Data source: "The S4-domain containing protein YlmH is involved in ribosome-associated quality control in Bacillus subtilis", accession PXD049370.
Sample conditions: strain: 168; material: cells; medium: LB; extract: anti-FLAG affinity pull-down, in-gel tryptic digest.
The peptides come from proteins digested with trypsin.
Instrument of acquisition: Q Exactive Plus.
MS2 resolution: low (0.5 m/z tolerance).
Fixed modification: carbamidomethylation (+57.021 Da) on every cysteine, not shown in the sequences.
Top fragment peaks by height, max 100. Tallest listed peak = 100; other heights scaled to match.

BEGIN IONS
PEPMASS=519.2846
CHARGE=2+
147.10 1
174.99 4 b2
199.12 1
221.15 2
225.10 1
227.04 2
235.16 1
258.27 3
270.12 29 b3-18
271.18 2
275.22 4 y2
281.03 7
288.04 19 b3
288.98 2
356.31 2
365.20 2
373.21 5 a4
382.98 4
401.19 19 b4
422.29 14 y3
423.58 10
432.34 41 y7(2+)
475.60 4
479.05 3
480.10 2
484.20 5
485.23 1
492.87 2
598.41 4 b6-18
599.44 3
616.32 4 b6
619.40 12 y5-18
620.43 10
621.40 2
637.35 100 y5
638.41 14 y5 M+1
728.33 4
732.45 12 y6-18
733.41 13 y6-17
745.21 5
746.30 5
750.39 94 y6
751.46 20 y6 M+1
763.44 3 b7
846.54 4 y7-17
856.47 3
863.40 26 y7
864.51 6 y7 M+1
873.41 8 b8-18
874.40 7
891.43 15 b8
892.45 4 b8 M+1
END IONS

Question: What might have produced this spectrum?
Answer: {"SSILNTFQK": 0.98}